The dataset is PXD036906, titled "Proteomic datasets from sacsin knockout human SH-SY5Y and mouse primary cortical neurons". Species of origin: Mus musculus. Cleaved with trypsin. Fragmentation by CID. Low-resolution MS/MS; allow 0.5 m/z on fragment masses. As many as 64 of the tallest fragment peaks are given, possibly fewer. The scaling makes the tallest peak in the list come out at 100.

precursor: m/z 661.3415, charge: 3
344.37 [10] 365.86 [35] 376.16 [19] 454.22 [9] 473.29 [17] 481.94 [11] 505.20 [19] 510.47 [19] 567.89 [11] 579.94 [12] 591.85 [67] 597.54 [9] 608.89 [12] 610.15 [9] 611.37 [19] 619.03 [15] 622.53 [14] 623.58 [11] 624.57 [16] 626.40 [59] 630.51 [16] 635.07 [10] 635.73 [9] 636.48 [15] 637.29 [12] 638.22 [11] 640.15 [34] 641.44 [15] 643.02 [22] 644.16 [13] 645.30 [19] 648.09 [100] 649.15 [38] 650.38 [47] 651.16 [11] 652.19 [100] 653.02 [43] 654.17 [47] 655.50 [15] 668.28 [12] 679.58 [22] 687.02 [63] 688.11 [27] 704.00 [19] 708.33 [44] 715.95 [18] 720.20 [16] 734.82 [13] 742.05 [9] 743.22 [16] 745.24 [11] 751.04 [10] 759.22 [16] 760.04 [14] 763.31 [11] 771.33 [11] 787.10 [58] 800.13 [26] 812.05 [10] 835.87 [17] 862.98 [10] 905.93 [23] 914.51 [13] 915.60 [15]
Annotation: y(8)++ at 481.94, b(8)++ at 591.85, b(9)++ or y(11)++ at 648.09, y(6) at 687.02, y(7) at 800.13
Candidate: (tmt)-IEDTSMIYIPNDSVR
P(correct): 0.90
Not ruled out: -
Error: -0.1 ppm
Intensity explained: 18%
Source protein: Polyphosphoinositide phosphatase (Fig4, Q91WF7)
Location: 127-141
Protein's organism: Mus musculus
Measured neutral mass: 1981.003 Da